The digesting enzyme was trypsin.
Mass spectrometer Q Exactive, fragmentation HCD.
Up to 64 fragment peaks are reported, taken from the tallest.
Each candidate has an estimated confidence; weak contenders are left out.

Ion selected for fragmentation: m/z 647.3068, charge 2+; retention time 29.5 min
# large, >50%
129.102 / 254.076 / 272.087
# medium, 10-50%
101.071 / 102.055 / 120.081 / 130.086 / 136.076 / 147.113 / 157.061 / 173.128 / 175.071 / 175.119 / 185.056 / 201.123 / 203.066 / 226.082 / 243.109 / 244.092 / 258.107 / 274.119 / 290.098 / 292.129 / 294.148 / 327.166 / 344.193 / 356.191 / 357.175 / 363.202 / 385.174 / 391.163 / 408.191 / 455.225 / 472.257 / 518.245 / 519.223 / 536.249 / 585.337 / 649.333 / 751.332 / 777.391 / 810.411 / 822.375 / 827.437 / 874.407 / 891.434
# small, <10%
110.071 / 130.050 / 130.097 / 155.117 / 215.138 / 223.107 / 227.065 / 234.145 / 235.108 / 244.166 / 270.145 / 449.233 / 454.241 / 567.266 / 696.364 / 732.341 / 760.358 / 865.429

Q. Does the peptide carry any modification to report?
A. Yes. Modification list: oxidation on M10.

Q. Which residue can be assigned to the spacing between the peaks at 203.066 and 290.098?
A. Difference 87.032, in line with serine (S) (residue mass 87.032).

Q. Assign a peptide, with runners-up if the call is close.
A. DSSINQIQNM[+15.9949]K
Confidence: 99%

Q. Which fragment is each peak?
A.
mz,ion
272.087,b3-H2O+
129.102,y1-H2O+
891.434,y7+
827.437,y7-CH4SO+
408.191,y3+
649.333,y5+
173.128,int(SI-CO)
147.113,y1+
243.109,int(NQ)
201.123,int(SI)
536.249,y4+
585.337,y5-CH4SO+
519.223,y4-NH3+
185.056,b2-H2O+
175.071,a2+
294.148,y2+
290.098,b3+
356.191,int(INQ)
344.193,y3-CH4SO+
130.086,y1-NH3+
777.391,y6+
101.071,immonium Q
385.174,b4-H2O+
203.066,b2+
874.407,y7-NH3+
391.163,y3-NH3+
760.358,y6-NH3+

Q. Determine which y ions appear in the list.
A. y1, y2, y3, y4, y5, y6 and y7.

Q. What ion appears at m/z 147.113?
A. At m/z 147.113: y1+, corresponding to the last residue (K), charge 1+.